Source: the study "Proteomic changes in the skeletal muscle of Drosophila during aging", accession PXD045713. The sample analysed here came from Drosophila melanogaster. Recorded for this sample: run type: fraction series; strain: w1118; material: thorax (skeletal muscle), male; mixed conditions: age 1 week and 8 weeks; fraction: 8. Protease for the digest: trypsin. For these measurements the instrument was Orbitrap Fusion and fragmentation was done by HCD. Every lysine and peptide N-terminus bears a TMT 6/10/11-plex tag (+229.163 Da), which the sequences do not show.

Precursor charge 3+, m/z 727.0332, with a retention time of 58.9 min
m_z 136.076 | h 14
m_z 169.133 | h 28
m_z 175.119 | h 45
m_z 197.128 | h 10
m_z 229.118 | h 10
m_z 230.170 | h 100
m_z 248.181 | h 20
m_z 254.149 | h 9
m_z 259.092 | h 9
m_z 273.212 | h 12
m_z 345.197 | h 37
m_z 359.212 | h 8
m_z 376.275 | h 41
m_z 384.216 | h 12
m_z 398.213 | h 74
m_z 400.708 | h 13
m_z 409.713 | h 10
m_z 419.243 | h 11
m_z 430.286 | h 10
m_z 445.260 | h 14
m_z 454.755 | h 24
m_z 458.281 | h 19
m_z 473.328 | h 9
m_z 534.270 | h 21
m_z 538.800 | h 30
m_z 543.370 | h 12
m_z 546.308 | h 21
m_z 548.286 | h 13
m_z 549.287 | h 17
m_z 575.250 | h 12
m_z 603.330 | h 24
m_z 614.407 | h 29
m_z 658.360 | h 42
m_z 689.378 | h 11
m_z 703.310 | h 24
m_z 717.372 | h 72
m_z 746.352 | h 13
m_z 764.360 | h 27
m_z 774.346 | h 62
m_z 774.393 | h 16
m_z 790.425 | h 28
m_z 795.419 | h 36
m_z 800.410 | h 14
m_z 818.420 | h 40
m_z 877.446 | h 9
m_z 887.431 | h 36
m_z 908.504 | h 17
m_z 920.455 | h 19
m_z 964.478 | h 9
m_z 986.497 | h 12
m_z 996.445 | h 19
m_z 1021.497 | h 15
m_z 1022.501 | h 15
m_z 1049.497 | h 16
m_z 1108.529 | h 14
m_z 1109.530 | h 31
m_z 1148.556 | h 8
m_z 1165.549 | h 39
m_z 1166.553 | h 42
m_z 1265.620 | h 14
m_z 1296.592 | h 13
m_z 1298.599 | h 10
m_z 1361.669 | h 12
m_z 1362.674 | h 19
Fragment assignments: y1 at 175.12, cleaved tag at 230.17, internal-PVG at 254.15, y3 at 419.24, b3 at 445.26, b4 at 546.31, y4 at 548.29, b5 at 603.33, a6 at 689.38, b6 at 717.37, y6-H2O at 746.35, y6 at 764.36, a7 at 790.43, b7-H2O at 800.41, b7 at 818.42, y7 at 877.45, y18-H2O++ at 887.43, y8 at 964.48, y9 at 1021.50, y9 isotope at 1022.50, y10 at 1108.53, y11 at 1165.55, y11 isotope at 1166.55, y13 at 1361.67, y13 isotope at 1362.67
Plausible peptides:
* GTGTGNTPVGSGSLSEEMLR - secure
Mods: only the fixed ones
Elemental formula: C86[13C]4H152N25[15N]O34S
Theoretical neutral mass: 2178.0790 Da
Explained intensity: 44%
Bonds covered: 14 of 19
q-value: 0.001
Species: Drosophila melanogaster
Order not shown by the fragments: G1-G3, P8-V9, S15-E16, M18-L19